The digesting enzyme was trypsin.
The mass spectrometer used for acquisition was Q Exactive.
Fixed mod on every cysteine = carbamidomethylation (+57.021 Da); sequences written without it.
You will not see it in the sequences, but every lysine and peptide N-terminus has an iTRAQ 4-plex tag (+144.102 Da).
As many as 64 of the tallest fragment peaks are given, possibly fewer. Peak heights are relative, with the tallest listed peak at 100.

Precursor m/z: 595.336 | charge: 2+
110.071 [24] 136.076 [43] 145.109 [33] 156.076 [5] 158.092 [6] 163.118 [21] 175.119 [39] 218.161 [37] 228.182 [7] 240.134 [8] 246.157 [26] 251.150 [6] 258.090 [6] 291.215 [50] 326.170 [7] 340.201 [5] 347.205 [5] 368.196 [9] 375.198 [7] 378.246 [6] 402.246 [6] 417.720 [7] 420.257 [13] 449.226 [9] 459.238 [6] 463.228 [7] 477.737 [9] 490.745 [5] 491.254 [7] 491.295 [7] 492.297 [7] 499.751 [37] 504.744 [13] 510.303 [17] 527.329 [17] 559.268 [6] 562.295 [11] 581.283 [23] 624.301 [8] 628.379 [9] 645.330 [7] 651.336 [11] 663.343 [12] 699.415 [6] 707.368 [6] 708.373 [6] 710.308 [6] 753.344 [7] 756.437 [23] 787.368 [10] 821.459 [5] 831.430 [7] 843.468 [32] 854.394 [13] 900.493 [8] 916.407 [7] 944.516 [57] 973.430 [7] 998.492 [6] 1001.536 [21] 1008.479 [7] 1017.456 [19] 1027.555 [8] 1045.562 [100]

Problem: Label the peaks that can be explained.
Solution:
175.119,y1 +R
527.329,y5
628.379,y6 +T
699.415,y7 +A
756.437,y8 +G
843.468,y9 +S
944.516,y10 +T
246.157,b1 +T
347.205,b2 +T
491.254,b4 +SG
562.295,b5 +A
663.343,b6 +T
831.430,b8 +PA
158.092,y1-NH3
510.303,y5-NH3
645.330,b6-H2O
218.161,a1
240.134,internal PAA
145.109,tag ion

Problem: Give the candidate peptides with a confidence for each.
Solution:
1. TTSGATPAAIR: 99%

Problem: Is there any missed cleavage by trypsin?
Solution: No missed sites.